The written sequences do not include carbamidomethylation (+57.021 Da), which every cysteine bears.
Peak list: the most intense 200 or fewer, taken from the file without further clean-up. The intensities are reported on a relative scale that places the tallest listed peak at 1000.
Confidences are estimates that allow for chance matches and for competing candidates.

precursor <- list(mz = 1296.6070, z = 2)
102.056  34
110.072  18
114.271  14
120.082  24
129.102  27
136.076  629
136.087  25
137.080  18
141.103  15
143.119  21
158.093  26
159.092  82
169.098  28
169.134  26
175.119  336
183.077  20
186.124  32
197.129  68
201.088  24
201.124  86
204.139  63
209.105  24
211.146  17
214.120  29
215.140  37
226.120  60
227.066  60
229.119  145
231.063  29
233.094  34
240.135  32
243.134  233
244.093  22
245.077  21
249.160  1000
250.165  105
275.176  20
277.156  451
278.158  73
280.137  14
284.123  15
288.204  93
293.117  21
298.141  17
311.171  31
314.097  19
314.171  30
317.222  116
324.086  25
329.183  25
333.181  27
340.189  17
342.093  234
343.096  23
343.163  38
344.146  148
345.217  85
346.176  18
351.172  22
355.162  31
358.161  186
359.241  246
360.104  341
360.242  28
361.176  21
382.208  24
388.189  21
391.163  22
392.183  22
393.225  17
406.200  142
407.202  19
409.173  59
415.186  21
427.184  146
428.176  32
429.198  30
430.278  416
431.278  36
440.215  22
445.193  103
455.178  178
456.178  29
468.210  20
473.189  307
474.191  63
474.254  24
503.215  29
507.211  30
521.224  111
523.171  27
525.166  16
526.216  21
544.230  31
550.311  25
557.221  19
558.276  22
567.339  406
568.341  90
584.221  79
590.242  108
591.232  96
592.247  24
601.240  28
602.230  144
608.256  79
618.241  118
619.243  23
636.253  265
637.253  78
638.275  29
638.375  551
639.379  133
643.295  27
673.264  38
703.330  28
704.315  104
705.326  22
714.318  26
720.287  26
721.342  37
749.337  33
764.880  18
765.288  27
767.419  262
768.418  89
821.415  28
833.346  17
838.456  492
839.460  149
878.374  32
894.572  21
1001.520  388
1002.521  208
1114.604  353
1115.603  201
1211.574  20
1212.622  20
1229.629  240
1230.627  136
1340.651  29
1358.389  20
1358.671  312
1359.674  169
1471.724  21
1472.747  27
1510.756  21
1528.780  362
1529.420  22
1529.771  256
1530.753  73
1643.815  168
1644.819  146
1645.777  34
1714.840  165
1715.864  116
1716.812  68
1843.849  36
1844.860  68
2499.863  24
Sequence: YIEDDLEADGLEDLYAEAHAAIR
ID confidence: 99%
Modifications: none | Theoretical neutral mass: 2591.2027 Da | Bond coverage: 20 of 22 | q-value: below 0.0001 | Protein match: Large ribosomal subunit protein uL18 (rpl-5, O59953) | Observed mass: 2591.199 Da | Residues whose order the peaks leave open: Y1-I2, G10-L11
Peaks accounted for: y1+ at 175.12, y2+ at 288.20, y3+ at 359.24, y4+ at 430.28, y5+ at 567.34, y6+ at 638.38, y7+ at 767.42, y8+ at 838.46, y9+ at 1001.52, y10+ at 1114.60, y11+ at 1229.63, y12+ at 1358.67, y14+ at 1528.78, y15+ at 1643.82, y16+ at 1714.84, b2+ at 277.16, b3+ at 406.20, b4+ at 521.22, b5+ at 636.25, b6+ at 749.34, b7+ at 878.37, y1-NH3+ at 158.09, y5-NH3+ at 550.31, y12-H2O+ at 1340.65, y14-H2O+ at 1510.76, b3-H2O+ at 388.19, b4-H2O+ at 503.22, b5-H2O+ at 618.24, a2+ at 249.16, a5+ at 608.26, a6+ at 721.34, internal-EA-H2O at 183.08, internal-EA at 201.09, internal-DL-CO at 201.12, internal-AH at 209.11, internal-IE-CO at 215.14, internal-ED-H2O at 227.07, internal-DL at 229.12, internal-DD at 231.06, internal-IE at 243.13, internal-ADG at 244.09, internal-ED at 245.08, internal-LEA at 314.17, internal-EDD-H2O at 342.09, internal-DDL at 344.15, internal-IED at 358.16, internal-EDD at 360.10, internal-DLY at 392.18, internal-HAAI at 393.23, internal-DGLE at 415.19, internal-DLEA at 429.20, internal-IEDD at 473.19, immonium E at 102.06, immonium H at 110.07, immonium Y at 136.08, immonium Y isotope at 137.08, a2+ isotope at 250.17, b2+ isotope at 278.16, internal-EDD-H2O isotope at 343.10, y3+ isotope at 360.24, b3+ isotope at 407.20, y4+ isotope at 431.28, internal-IEDD isotope at 474.19, y5+ isotope at 568.34, b5-H2O+ isotope at 619.24, b5+ isotope at 637.25, y6+ isotope at 639.38, y7+ isotope at 768.42, y8+ isotope at 839.46, y9+ isotope at 1002.52, y10+ isotope at 1115.60, y11+ isotope at 1230.63, y12+ isotope at 1359.67, y14+ isotope at 1529.77, y15+ isotope at 1644.82

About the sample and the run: Sample organism: Neurospora crassa. The protease used was trypsin. Tandem mass spectra were obtained on Q Exactive.